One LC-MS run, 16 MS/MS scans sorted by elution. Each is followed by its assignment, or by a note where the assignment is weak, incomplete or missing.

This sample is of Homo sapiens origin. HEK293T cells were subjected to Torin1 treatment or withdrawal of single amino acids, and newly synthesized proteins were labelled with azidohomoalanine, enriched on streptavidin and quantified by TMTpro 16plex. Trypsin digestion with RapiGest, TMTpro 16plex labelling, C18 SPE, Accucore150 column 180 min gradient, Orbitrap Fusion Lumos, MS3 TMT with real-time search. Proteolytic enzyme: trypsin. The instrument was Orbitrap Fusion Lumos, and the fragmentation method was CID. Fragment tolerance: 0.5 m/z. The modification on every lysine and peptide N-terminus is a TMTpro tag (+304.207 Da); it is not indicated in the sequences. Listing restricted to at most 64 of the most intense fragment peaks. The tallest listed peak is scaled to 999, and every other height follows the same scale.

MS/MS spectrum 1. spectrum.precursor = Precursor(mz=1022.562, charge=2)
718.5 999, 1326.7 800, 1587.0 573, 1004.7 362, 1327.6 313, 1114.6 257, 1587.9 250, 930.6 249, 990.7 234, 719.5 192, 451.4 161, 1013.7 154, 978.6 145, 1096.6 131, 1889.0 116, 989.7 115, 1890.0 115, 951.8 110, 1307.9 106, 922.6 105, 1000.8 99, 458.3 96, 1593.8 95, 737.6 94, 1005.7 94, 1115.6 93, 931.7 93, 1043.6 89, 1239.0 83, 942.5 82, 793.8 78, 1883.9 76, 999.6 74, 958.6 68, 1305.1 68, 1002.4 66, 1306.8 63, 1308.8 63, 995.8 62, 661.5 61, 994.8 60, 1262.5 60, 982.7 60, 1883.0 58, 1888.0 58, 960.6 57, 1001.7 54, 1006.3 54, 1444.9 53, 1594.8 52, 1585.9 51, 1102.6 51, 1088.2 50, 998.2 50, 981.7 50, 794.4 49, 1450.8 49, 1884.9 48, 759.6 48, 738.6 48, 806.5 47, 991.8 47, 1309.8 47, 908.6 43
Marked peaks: 451.4 y1 +K | 718.5 y4 +PGL | 930.6 y6 +PD | 1102.6 y8 +TA | 942.5 b7 | 1043.6 b8 +T | 1114.6 b9 +A | 1326.7 b11 +PD | 1593.8 b14 +PGL | 1096.6 b9-H2O | 1013.7 prec-H2O++ | 719.5 y4 13C | 931.7 y6 13C | 1115.6 b9 13C | 1327.6 b11 13C | 1594.8 b14 13C
Best hit: ASSTGSFTAPDPGLK (prob. 0.90)
Calculated mass: 2043.1134 Da | Explained intensity: 46% | From protein: SURP and G-patch domain-containing protein 1 (SUGP1, Q8IWZ8) | Precursor neutral mass: 2043.109 Da

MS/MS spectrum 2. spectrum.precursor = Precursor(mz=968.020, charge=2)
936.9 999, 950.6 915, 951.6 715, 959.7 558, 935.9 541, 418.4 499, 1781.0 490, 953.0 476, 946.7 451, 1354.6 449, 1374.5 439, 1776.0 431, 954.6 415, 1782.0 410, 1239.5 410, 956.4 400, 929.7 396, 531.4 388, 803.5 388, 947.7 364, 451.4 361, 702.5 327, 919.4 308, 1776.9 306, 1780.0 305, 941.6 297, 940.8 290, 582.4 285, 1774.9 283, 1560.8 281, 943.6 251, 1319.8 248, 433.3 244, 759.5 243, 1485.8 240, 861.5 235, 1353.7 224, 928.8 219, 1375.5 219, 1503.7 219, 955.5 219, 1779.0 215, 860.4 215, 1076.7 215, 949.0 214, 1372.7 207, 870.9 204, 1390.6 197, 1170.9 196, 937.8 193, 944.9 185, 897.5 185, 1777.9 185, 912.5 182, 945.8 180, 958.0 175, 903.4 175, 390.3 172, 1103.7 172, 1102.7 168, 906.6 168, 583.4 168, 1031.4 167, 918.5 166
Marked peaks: 451.4 y1 +K | 582.4 y2 +M | 860.4 y4 +YD | 1102.7 y6 +LE | 433.3 b1 +Q | 946.7 b6 | 1353.7 b9 +EYD | 1372.7 y9-NH3 | 1485.8 y10-NH3
Best hit: QLASELEYDMK (prob. 0.90)
Calculated mass: 1934.0316 Da | Explained intensity: 12% | From protein: Condensin-2 complex subunit D3 (NCAPD3, P42695) | Precursor neutral mass: 1934.025 Da

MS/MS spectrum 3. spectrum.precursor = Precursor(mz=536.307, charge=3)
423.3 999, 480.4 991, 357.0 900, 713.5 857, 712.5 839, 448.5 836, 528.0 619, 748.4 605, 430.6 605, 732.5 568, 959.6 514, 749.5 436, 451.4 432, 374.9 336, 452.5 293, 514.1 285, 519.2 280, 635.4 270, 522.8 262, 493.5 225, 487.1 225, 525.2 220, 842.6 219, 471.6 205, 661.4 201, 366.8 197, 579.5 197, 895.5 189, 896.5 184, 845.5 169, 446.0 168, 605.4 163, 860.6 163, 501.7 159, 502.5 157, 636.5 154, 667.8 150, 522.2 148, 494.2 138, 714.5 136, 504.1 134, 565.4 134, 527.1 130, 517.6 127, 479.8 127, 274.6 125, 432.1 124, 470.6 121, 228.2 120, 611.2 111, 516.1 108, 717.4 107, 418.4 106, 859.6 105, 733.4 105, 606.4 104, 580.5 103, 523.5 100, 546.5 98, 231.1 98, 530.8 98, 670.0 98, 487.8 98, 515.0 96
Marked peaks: 712.5 y6 | 357.0 y6++ | 859.6 y7 +F | 430.6 y7++ | 487.1 y8++ +L | 635.4 b4 | 748.4 b5 +L | 895.5 b6 +F | 448.5 b6++ | 611.2 b9++ +PDL
Best hit: EGSGLFPDLLVR (prob. 0.90)
Calculated mass: 1605.9051 Da | Explained intensity: 27% | From protein: Dynein axonemal assembly factor 5 (DNAAF5, Q86Y56) | Precursor neutral mass: 1605.899 Da

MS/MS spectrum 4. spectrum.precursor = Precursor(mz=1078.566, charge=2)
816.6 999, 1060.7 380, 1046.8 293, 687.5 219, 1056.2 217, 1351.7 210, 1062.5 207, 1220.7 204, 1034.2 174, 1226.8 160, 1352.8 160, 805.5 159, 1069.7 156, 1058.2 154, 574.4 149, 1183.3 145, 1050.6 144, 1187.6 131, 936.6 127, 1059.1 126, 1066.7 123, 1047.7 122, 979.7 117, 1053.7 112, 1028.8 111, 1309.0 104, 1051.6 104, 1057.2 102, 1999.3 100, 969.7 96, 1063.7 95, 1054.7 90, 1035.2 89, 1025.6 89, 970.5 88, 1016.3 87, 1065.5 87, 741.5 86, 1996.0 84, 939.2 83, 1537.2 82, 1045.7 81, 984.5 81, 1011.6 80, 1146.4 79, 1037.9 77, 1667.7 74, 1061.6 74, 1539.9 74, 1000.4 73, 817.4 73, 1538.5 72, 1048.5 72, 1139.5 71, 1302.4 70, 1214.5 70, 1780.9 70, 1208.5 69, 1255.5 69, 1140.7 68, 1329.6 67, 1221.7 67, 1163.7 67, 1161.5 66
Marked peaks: 1220.7 y11 | 1351.7 y12 +M | 1667.7 y15 +NSD | 1780.9 y16 +L | 805.5 b5 | 936.6 b6 +M | 1146.4 b8 +PL | 1069.7 prec-H2O++ | 1221.7 y11 13C | 1352.8 y12 13C
Best hit: ALNSDMPLYILSSSQGR (prob. 0.90)
Calculated mass: 2155.1268 Da | Explained intensity: 16% | From protein: Nonsense-mediated mRNA decay factor SMG8 (SMG8, Q8ND04) | Precursor neutral mass: 2155.117 Da

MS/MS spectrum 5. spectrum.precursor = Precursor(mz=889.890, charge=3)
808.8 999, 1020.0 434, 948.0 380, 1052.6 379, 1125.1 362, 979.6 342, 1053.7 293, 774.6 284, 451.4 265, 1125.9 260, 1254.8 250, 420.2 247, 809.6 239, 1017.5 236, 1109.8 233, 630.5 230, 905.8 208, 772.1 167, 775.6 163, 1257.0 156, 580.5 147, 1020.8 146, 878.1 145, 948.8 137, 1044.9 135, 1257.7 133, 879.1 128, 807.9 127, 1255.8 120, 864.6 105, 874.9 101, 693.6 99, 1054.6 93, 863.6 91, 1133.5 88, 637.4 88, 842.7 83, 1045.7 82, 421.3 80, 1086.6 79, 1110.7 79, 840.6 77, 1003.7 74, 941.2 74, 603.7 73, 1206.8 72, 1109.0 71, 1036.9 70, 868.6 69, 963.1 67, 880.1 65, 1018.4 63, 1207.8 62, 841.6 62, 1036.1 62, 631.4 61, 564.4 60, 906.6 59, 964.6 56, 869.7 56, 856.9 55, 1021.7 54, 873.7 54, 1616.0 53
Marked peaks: 451.4 y1 +K | 564.4 y2 +L | 774.6 y4 +PI | 1206.8 y5 +K | 1616.0 y9 | 808.8 y9++ | 1020.0 y13++ | 1125.1 y15++ +PL | 420.2 b1 +D | 948.0 b12++ | 630.5 b3 or b9-H2O++ | 1052.6 b7 or b14++ | 421.3 b1 13C | 775.6 y4 13C | 1207.8 y5 13C
Best hit: DPLPPLDPQAIKPILK (prob. 0.90)
Calculated mass: 2666.6556 Da | Explained intensity: 41% | From protein: Stalled ribosome sensor GCN1 (GCN1, Q92616) | Precursor neutral mass: 2666.648 Da

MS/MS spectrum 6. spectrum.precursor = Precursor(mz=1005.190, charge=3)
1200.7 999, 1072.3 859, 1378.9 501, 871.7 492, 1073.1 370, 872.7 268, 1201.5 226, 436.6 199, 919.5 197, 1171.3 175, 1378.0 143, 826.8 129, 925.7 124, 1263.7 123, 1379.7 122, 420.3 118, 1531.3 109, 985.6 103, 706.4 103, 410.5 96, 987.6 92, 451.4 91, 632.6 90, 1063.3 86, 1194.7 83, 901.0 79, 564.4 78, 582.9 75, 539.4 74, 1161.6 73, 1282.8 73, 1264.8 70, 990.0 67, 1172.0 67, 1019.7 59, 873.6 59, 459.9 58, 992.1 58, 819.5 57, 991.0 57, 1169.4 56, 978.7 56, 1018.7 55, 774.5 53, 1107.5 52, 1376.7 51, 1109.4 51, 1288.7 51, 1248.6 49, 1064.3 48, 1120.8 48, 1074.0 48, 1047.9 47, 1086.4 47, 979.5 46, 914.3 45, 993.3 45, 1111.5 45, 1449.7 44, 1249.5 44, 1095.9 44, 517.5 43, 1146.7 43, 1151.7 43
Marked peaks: 451.4 y1 +K | 564.4 y2 +L | 774.5 y4 +PL | 871.7 y5 +P | 436.6 y5++ | 1018.7 y6 +F | 819.5 y11++ | 420.3 b1 +D | 1248.6 b8 | 1376.7 b9 +Q | 826.8 b11++ +QF | 1072.3 b15++ | 1120.8 b16++ +P | 1169.4 b17++ +P | 925.7 b13-H2O++ | 1063.3 b15-H2O++ | 1111.5 b16-H2O++ | 872.7 y5 13C | 1249.5 b8 13C
Best hit: DQVGEDNWQQFSEQFPPLLK (prob. 0.90)
Calculated mass: 3012.5478 Da | Explained intensity: 36% | From protein: Transportin-2 (TNPO2, O14787) | Precursor neutral mass: 3012.548 Da

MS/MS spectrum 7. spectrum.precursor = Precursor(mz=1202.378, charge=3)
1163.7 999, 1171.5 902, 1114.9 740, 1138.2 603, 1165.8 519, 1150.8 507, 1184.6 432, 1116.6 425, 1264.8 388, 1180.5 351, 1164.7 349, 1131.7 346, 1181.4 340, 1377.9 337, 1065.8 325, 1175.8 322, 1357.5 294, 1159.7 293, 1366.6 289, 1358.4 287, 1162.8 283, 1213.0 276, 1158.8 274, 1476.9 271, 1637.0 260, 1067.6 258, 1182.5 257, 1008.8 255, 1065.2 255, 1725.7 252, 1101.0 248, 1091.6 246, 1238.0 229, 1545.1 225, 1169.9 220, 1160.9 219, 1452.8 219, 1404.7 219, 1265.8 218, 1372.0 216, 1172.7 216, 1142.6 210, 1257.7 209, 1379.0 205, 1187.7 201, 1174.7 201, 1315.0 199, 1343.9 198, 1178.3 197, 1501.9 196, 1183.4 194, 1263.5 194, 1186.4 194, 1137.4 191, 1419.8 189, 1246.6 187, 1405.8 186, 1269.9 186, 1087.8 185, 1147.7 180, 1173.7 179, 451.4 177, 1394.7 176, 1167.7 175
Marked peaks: 451.4 y1 +K | 1163.7 y8 | 1264.8 y9 +T | 1377.9 y10 +L | 1476.9 y11 +V | 1091.6 y17++ | 1238.0 y20++ +PPV | 1545.1 y26++ | 1131.7 b8 | 1637.0 b13 | 1008.8 b16++ +HNQ | 1065.2 b17++ +L | 1114.9 b18++ +V | 1171.5 b19++ +L | 1419.8 b24++ | 1213.0 b20-H2O++ | 1164.7 y8 13C | 1265.8 y9 13C | 1379.0 y10 13C
Best hit: VLTQGINTPPVLVHNQLVLTPSIVTTNK (prob. 0.90)
Calculated mass: 3604.1213 Da | Explained intensity: 37% | From protein: Msx2-interacting protein (SPEN, Q96T58) | Precursor neutral mass: 3604.112 Da

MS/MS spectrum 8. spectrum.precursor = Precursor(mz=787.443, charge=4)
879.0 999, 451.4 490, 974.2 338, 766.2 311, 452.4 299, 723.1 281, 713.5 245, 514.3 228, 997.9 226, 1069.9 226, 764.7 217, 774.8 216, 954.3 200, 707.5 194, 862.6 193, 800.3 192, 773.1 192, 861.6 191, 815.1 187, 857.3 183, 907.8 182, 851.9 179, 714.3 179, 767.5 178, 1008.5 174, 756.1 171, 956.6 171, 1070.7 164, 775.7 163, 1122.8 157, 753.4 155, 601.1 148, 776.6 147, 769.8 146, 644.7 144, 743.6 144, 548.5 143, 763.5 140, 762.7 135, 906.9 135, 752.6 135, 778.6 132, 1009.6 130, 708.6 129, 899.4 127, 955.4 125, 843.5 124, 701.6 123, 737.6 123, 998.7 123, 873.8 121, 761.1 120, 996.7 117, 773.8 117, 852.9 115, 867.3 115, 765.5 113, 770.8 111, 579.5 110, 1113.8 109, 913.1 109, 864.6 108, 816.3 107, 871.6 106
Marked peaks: 451.4 y1 +K | 579.5 y2 +Q | 707.5 y4 +GA | 766.2 y12++ | 851.9 y14++ +TA | 974.2 b15++ | 1122.8 b18++ +PVT
Best hit: QAIINDLMQLTAENSPVTPVGAQK (prob. 0.80)
Precursor neutral mass: 3145.743 Da

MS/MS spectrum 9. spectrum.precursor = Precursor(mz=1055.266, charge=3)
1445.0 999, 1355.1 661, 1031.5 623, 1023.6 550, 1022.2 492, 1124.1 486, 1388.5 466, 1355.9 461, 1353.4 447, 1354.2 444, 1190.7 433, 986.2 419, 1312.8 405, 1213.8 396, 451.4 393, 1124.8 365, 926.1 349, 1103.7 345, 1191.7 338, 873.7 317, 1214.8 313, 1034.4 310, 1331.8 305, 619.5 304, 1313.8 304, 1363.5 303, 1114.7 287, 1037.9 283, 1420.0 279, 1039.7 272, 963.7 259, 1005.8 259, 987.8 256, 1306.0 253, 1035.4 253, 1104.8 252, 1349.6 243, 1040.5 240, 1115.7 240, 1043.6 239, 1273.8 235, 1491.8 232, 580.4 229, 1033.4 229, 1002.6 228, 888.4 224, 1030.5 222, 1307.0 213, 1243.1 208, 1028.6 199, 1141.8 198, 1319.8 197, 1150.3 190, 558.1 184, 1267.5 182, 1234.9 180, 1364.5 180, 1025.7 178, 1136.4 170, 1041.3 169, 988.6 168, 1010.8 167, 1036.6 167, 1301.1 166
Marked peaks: 451.4 y1 +K | 580.4 y2 +E | 1103.7 y7 | 1190.7 y8 +S | 1025.7 y17++ | 1114.7 b8 | 558.1 b8++ | 1213.8 b9 +V | 1312.8 b10 +V | 987.8 b17++ | 1031.5 b18++ +S | 1136.4 b20++ +PI | 1243.1 b22++ +DV | 1022.2 b18-H2O++ | 1104.8 y7 13C | 1115.7 b8 13C | 1191.7 y8 13C | 1214.8 b9 13C | 1313.8 b10 13C
Best hit: LGANEVLLVVGGFGSQQSPIDVVEK (prob. 0.90)
Calculated mass: 3162.7786 Da | Explained intensity: 31% | From protein: Kelch-like protein 12 (KLHL12, Q53G59) | Precursor neutral mass: 3162.776 Da

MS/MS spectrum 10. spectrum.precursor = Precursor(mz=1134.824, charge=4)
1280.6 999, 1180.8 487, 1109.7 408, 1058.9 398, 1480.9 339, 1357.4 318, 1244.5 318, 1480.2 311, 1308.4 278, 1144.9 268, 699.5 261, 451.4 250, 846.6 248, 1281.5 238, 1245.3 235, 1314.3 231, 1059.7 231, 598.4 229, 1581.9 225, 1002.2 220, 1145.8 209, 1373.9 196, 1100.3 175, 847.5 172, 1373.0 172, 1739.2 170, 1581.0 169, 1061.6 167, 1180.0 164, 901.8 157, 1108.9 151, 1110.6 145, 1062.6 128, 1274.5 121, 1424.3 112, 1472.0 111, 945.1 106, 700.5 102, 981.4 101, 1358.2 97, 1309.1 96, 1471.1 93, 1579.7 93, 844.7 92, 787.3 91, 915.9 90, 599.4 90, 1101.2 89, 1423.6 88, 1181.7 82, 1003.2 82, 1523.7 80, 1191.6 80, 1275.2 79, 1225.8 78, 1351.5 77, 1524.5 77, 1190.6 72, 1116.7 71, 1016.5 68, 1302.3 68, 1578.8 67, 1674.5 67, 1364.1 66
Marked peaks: 451.4 y1 +K | 598.4 y2 +F | 699.5 y3 +T | 846.6 y4 +F | 1061.6 y6 +SQ | 1190.6 y7 +E | 1578.8 y10 +SDW | 787.3 b8++ | 844.7 b9++ +D | 1002.2 b12++ +LSD | 1058.9 b13++ +L | 1144.9 b15++ +TA | 1180.0 b16++ +A | 1244.5 b17++ +Q | 1308.4 b18++ +Q | 1373.0 b19++ +E | 1423.6 b20++ +T | 1480.2 b21++ +L | 1523.7 b22++ +S | 1581.0 b23++ +D | 599.4 y2 13C | 700.5 y3 13C | 847.5 y4 13C | 1062.6 y6 13C
Best hit: EALKDEYDDLSDLTAAQQETLSDWESQFTFK (prob. 0.99)
Calculated mass: 4535.2689 Da | Explained intensity: 39% | From protein: Membrane-associated progesterone receptor component 1 (PGRMC1, O00264) | Precursor neutral mass: 4535.267 Da

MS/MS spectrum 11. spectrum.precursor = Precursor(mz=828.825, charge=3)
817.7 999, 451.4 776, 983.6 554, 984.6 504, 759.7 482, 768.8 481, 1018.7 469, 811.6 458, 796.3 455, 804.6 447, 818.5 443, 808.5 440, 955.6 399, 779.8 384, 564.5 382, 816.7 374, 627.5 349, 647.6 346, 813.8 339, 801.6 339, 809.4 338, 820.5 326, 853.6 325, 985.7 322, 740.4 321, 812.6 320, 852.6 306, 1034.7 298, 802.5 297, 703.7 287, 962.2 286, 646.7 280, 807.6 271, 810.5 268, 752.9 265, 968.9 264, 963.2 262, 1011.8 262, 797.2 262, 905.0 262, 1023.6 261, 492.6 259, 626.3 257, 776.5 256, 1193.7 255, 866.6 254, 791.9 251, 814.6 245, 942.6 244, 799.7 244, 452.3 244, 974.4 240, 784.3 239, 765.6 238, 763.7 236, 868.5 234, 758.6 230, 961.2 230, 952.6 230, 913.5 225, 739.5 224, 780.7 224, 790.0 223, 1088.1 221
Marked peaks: 626.3 y5 | 739.5 y6 +L | 852.6 y7 +L | 646.7 y11++ | 983.6 b6 | 1193.7 b8 +PI | 703.7 b10++ +VL | 758.6 b11-H2O++
Best hit: NPPEQLPIVLQVLLSQVHR (prob. 0.65); or IVEGLTFQGLDSLRSLK (prob. 0.10)
Another sequence also explains some of the peaks.
Precursor neutral mass: 2483.453 Da

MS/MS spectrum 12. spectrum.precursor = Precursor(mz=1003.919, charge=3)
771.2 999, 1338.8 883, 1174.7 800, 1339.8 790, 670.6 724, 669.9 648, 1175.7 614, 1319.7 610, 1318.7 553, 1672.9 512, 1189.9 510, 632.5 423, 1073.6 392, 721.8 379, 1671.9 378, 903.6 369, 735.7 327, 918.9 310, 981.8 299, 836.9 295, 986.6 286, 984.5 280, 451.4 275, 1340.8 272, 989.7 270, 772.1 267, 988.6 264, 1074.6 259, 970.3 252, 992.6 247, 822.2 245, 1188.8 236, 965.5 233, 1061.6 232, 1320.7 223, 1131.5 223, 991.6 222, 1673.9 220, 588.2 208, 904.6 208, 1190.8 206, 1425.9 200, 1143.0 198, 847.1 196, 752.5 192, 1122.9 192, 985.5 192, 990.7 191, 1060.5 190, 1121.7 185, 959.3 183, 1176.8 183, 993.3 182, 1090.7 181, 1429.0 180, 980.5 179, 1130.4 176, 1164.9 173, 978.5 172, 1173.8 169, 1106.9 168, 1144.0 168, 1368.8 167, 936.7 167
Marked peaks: 451.4 y1 +K | 903.6 y5 | 1073.6 y7 +GL | 1338.8 y10 +PPA | 669.9 y10++ | 735.7 y11++ +M | 918.9 y15++ | 1061.6 b8 | 1174.7 b9 +L | 721.8 b12++ +PGL | 771.2 b13++ +V | 1671.9 b14 +M | 988.6 b18-H2O++ | 904.6 y5 13C | 1074.6 y7 13C | 1175.7 b9 13C | 1339.8 y10 13C
Best hit: LVGGADLMLPGLVMPPAGLPQVQK (prob. 0.90)
Calculated mass: 3008.7416 Da | Explained intensity: 40% | From protein: Eukaryotic translation initiation factor 2D (EIF2D, P41214) | Precursor neutral mass: 3008.735 Da

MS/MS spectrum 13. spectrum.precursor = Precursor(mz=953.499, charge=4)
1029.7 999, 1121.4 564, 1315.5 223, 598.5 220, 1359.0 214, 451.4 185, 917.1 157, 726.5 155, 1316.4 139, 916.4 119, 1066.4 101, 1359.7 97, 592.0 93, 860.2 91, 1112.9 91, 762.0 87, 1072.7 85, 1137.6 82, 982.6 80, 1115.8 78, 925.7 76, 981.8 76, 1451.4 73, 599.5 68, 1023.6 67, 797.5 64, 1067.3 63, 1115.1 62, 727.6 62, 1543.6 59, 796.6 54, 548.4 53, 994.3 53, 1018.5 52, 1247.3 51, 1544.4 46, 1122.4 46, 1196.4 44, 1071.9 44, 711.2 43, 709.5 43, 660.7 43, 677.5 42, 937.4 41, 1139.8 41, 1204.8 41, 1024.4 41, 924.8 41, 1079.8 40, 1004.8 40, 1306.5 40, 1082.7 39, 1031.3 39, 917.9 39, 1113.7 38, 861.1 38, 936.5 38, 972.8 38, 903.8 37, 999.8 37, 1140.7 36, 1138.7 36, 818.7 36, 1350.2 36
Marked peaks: 451.4 y1 +K | 598.5 y2 +F | 726.5 y3 +Q | 797.5 y4 +A | 548.4 y7++ +PSN | 592.0 y8++ +S | 937.4 b6 | 1137.6 b8 +TV | 762.0 b11++ +WQA | 1315.5 b21++ | 1359.0 b22++ +S | 709.5 y3-NH3 | 599.5 y2 13C | 727.6 y3 13C | 1138.7 b8 13C
Best hit: ETGDETTVWQALTLLEEGLTHSPSNAQFK (prob. 0.99)
Calculated mass: 3809.9609 Da | Explained intensity: 27% | From protein: N-alpha-acetyltransferase 25, NatB auxiliary subunit (NAA25, Q14CX7) | Precursor neutral mass: 3809.967 Da

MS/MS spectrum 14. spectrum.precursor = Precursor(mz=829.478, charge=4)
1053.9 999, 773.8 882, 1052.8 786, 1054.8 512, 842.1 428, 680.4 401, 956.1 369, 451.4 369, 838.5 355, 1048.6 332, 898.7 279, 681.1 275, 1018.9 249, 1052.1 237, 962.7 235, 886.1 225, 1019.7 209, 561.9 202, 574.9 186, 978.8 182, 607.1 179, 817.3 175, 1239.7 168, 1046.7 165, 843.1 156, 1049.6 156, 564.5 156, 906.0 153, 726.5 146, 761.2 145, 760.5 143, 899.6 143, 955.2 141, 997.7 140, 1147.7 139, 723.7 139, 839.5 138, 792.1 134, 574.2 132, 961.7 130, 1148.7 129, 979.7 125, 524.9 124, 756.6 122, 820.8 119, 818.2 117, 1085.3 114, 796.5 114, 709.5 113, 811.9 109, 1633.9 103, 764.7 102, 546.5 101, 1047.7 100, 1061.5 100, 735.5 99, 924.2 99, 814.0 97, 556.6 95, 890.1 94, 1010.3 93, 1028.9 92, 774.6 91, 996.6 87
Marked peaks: 451.4 y1 +K | 997.7 y3 +NK | 556.6 y4++ +N | 607.1 y5++ +T | 773.8 y7++ +WF | 842.1 y8++ +H | 898.7 y9++ +I | 955.2 y10++ +L | 723.7 y12+++ +MQ | 756.6 y13+++ +V | 1239.7 y15++ +PL | 924.2 y17+++ +YE | 546.5 b2 +QL | 709.5 b3 +Y | 838.5 b4 +E | 1048.6 b6 +PL | 1147.7 b7 +V | 760.5 b10++ +MQL | 817.3 b11++ +I | 978.8 b13++ +HW | 1052.1 b14++ +F | 1010.3 y11-H2O++ | 839.5 b4 13C | 1049.6 b6 13C
Best hit: QLYEPLVMQLIHWFTNNKK (prob. 0.99)
Calculated mass: 3313.8831 Da | Explained intensity: 39% | From protein: DNA-dependent protein kinase catalytic subunit (PRKDC, P78527) | Precursor neutral mass: 3313.883 Da

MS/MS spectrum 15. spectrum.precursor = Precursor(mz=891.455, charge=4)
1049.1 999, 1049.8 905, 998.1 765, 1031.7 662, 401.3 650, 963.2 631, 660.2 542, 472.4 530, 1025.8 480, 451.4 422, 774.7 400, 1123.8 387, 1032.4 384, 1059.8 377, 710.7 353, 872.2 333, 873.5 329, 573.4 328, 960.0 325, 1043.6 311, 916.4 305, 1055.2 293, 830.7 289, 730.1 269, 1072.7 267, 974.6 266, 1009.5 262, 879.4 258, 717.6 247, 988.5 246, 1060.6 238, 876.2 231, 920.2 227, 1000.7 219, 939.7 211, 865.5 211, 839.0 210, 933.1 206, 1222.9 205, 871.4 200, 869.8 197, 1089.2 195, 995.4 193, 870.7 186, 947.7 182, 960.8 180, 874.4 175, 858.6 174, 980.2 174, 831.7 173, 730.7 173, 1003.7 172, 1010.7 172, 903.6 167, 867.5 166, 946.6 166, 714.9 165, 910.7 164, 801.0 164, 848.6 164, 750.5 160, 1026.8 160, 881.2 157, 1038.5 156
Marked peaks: 401.3 y3 +PER | 472.4 y4 +A | 573.4 y5 +T | 946.6 y8 +EMI | 879.4 y15++ | 1072.7 y19++ | 1222.9 y22++ +QAT | 717.6 b4 | 830.7 b5 +I | 988.5 b7 +AS | 903.6 b15++ | 1059.8 b18++ +AQL | 1123.8 b19++ +Q | 831.7 b5 13C
Best hit: VEAIIASMQATGAEEAQLQEIEEMITAPER (prob. 0.90)
Calculated mass: 3561.7867 Da | Explained intensity: 22% | From protein: DNA-directed RNA polymerase III subunit RPC3 (POLR3C, Q9BUI4) | Precursor neutral mass: 3561.791 Da

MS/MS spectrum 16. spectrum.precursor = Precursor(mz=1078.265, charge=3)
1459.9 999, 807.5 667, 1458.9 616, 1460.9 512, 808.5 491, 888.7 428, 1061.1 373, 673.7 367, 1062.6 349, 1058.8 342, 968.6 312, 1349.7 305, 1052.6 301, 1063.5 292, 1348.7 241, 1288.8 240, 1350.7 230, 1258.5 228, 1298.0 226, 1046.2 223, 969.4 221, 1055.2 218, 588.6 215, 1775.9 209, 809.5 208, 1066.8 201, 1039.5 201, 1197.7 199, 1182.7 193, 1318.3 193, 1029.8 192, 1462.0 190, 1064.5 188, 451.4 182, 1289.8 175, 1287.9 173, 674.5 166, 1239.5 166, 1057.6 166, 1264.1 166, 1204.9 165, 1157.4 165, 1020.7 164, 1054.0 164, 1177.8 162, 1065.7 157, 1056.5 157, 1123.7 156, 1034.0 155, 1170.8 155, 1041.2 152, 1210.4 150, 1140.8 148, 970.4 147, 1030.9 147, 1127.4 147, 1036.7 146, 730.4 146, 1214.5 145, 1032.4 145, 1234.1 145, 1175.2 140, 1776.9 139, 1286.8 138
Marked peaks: 807.5 y7 | 1348.7 y12 | 1029.8 y19++ | 1062.6 b7 | 1288.8 b9 +LL | 673.7 b10++ +G | 1458.9 b11 +L | 1020.7 y19-H2O++ | 1063.5 b7 13C | 1289.8 b9 13C
Best hit: LFTDPLALLGLPAEEPEPAFPPVLEPR (prob. 0.90)
Calculated mass: 3231.7756 Da | Explained intensity: 22% | From protein: Signal-induced proliferation-associated protein 1 (SIPA1, Q96FS4) | Precursor neutral mass: 3231.773 Da